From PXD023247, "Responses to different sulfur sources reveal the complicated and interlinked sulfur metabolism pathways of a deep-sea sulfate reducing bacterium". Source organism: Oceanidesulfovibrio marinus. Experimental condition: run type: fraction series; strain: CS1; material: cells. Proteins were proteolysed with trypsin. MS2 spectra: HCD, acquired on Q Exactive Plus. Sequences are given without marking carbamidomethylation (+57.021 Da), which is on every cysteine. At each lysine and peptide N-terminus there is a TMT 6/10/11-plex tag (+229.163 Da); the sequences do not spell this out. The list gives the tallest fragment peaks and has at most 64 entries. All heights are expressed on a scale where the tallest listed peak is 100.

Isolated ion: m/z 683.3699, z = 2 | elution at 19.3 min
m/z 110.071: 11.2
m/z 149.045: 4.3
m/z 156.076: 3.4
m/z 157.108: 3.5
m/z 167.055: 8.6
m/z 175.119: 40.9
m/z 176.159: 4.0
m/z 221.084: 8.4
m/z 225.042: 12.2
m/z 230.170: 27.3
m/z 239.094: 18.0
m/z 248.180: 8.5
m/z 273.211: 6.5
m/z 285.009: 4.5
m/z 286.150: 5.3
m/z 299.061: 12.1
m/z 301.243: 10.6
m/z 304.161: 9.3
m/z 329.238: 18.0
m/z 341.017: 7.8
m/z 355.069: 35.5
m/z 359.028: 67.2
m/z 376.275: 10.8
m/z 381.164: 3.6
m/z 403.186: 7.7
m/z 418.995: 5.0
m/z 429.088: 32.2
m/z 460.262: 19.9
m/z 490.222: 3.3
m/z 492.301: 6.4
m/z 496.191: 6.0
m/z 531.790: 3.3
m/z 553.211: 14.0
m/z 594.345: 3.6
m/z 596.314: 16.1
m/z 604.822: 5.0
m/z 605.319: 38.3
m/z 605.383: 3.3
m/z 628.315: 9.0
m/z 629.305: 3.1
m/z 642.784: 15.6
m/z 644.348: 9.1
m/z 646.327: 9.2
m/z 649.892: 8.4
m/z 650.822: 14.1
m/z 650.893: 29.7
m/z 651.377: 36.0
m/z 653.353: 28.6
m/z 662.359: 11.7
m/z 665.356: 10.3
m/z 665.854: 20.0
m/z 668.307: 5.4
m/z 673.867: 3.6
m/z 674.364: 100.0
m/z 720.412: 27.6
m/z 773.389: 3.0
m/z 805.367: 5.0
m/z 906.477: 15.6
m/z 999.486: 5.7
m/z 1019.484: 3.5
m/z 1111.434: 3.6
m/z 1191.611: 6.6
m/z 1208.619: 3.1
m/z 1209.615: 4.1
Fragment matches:
y1: 175.119
y2: 304.161
y3: 460.262
y5: 646.327
b1: 329.238
b2: 492.301
b3: 605.383
b4: 720.412
b6: 906.477
b7++: 531.790
b8: 1191.611
b8++: 596.314
y1-H2O: 157.108
y2-H2O: 286.150
y5-H2O: 628.315
y8-H2O: 1019.484
a1: 301.243
prec-H2O++: 674.364
tag ion: 230.170
Hits:
#1 VYLDADRER (prob. 99%)
PTMs: only the fixed ones
Molecular formula: C56[13C]4H97N16[15N]O19
Monoisotopic mass: 1364.7251 Da
Cleavages seen: 7 of 8
Measured neutral mass: 1364.725 Da
Order not fixed by the main ion series: A5-D6